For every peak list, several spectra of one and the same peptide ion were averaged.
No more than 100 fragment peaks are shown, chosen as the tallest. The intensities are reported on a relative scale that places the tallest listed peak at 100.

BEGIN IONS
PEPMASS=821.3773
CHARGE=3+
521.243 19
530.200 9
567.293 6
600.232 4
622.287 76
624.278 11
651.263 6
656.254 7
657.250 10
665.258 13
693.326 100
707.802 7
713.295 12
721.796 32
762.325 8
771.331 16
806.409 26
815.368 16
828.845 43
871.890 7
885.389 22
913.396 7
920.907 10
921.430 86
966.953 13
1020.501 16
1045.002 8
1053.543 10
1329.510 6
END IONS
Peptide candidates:
- EDEGVDSDHITMIVDIATSC[Carbamidomethyl]VR	90%
Monoisotopic mass: 2461.1101 Da | Matched intensity: 88%
What each peak is:
| m/z | ion |
|---|---|
| 693.33 | y6 |
| 921.43 | y8 |
| 622.29 | y5 |
| 828.85 | b15(2+) |
| 721.80 | b13(2+) |
| 806.41 | y7 |
| 885.39 | b16(2+) |
| 521.24 | y4 |
| 771.33 | b14(2+) |
| 1020.50 | y9 |
| 815.37 | prec-18(3+) |
| 966.95 | y17(2+) |
| 665.26 | b12(2+) |
| 920.91 | b17(2+) |
| 530.20 | b5 |
| 762.33 | b14-18(2+) |
| 1045.00 | y19(2+) |
| 656.25 | b12-18(2+) |
| 1329.51 | b12 |
| 567.29 | y10(2+) |

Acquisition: Sample species: Zea mays. The fragments were produced by CID.